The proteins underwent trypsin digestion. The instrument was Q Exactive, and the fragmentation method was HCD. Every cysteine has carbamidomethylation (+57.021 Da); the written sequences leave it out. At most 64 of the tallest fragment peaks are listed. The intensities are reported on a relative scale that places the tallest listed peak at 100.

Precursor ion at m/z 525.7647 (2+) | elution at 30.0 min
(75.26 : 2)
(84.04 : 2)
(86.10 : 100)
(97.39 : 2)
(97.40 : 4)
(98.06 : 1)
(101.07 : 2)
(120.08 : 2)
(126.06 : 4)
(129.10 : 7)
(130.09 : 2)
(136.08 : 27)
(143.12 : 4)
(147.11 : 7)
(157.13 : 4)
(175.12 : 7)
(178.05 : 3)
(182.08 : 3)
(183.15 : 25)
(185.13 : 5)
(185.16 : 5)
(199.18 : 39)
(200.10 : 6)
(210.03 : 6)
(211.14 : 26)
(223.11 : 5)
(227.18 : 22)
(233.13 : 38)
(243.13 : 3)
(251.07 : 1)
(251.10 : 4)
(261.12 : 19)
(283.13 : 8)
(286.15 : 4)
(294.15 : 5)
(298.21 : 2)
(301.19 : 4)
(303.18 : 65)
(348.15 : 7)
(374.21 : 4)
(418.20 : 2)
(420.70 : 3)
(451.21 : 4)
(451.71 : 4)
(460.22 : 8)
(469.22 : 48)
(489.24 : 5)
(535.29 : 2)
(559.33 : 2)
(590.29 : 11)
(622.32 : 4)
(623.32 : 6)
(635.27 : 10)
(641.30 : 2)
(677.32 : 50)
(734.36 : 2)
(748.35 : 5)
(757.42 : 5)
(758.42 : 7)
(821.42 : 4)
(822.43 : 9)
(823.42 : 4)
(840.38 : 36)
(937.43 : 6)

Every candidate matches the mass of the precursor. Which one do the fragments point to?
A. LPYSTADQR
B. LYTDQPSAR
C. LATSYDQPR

A fits best.

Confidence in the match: very strong, 99%
Ion assignments:
84.04 → imm Q-NH3
86.10 → imm L/I
101.07 → imm Q
136.08 → imm Y
175.12 → y1
183.15 → a2
211.14 → b2
223.11 → internal YS-CO
233.13 → internal PY-CO
251.10 → internal YS
261.12 → internal PY
286.15 → y2-NH3
303.18 → y2
348.15 → internal PYS
374.21 → b3
418.20 → y3
420.70 → y7++
460.22 → y8-H2O++
469.22 → y8++
489.24 → y4
590.29 → y5
635.27 → internal PYSTAD
677.32 → y6
748.35 → b7
840.38 → y7
937.43 → y8